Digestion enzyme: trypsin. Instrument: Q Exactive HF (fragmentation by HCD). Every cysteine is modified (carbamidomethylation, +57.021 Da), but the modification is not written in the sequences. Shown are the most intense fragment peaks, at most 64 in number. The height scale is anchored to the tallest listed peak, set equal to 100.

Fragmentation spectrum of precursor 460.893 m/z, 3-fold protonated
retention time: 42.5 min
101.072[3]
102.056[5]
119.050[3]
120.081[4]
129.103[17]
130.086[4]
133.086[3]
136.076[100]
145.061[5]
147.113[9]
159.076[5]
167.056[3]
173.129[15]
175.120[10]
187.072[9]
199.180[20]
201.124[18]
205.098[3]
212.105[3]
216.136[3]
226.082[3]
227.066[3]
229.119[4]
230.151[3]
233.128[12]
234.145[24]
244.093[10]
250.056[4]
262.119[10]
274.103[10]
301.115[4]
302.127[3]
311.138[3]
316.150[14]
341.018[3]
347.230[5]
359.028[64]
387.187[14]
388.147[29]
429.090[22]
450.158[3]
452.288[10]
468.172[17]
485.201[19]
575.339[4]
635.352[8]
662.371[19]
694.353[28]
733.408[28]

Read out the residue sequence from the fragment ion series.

A neutral mass of 1379.657 Da follows from the precursor at m/z 460.893 with charge 3+.

Here is the y series, read from the C-terminus and starting from water plus a proton (19.018):
y1 147.113: +128.095 = K
y2 234.145: +87.032 = S
y3 347.230: +113.085 = L/I
y5 575.339: +228.109 = a gap that may be D + L/I, or E + V, or M + P (this step gives no order)
y6 662.371: +87.032 = S
y7 733.408: +71.037 = A
Subtracting the last y ion from MH+: 647.26 = a stretch of undetermined residues

From the N-terminus, the b series, with one proton (1.007) as its origin:
b2 145.061: +144.054 = a gap that may be G + S (this step gives no order)
b3 274.103: +129.042 = E
b4 388.147: +114.044 = N
b5 485.201: +97.054 = P

From b 485.201, y 733.408 and the neutral mass: 163.06 = Y

Putting the steps together: (144.054 Da)ENPYAS(228.109 Da)LSK. This is not a full sequence. Mass does not tell L from I, so L stands for either.

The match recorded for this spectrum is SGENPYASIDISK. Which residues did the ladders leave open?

144.054 = SG (calculated 144.053)
228.109 = ID (calculated 228.111)
Calculated mass 1379.657 Da; observed 1379.657 Da.

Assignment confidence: 99%
Assigned peaks: 102.056 Imm-E, 129.103 y1-18, 130.086 y1-17, 136.076 Imm-Y, 145.061 b2, 147.113 y1, 159.076 int. AS, 173.129 int. SI-28, 187.072 int. GE, 201.124 int. SI, 212.105 int. NP, 216.136 y2-18, 226.082 int. EN-18, 229.119 int. ID, 234.145 y2, 244.093 int. EN, 274.103 b3, 301.115 int. GEN, 316.150 int. SID, 347.230 y3, 387.187 int. ASID, 388.147 b4, 468.172 b5-17, 485.201 b5, 575.339 y5, 662.371 y6, 733.408 y7